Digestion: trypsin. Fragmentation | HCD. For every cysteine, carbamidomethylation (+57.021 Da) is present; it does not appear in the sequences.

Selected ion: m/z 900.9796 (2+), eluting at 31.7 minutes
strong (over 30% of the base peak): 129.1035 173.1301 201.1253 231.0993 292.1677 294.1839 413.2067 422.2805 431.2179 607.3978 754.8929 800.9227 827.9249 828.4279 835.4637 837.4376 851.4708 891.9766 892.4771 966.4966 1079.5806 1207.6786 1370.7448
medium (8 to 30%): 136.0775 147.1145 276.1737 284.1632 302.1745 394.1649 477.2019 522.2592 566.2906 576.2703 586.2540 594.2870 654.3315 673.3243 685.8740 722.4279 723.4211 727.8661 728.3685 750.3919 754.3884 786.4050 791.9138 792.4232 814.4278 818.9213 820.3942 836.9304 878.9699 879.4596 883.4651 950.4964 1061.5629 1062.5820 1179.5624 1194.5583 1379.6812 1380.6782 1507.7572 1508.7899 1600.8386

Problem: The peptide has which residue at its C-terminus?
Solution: It is lysine (K).

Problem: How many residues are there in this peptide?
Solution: It has 15 residues.

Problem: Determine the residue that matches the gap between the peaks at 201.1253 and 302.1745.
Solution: Subtraction gives 101.0492, which matches the residue mass of threonine (T) (101.0477).

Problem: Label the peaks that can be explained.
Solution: [(147.1145, "y1 +K"), (294.1839, "y2 +F"), (422.2805, "y3 +K"), (607.3978, "y5 +GK"), (722.4279, "y6 +D"), (851.4708, "y7 +E"), (966.4966, "y8 +D"), (1079.5806, "y9 +I"), (1207.6786, "y10 +K"), (1370.7448, "y11 +Y"), (685.8740, "y11++"), (750.3919, "y12++ +E"), (1600.8386, "y13 +T"), (800.9227, "y13++"), (201.1253, "b2 +TV"), (302.1745, "b3 +T"), (431.2179, "b4 +E"), (594.2870, "b5 +Y"), (835.4637, "b7 +KI"), (950.4964, "b8 +D"), (1194.5583, "b10 +ED"), (1379.6812, "b12 +GK"), (754.3884, "b13++ +K"), (827.9249, "b14++ +F"), (129.1035, "y1-H2O"), (276.1737, "y2-H2O"), (1061.5629, "y9-H2O"), (791.9138, "y13-H2O++"), (284.1632, "b3-H2O"), (413.2067, "b4-H2O"), (576.2703, "b5-H2O"), (818.9213, "b14-H2O++"), (173.1301, "a2"), (566.2906, "a5"), (891.9766, "prec-H2O++"), (231.0993, "int. TE"), (292.1677, "int. YK"), (394.1649, "int. TEY"), (522.2592, "int. TEYK"), (136.0775, "imm(Y)"), (754.8929, "b13++ M+1"), (828.4279, "b14++ M+1"), (892.4771, "prec-H2O++ M+1"), (1380.6782, "b12 M+1")]

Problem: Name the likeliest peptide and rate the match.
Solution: TVTEYKIDEDGKKFK
Reliability: secure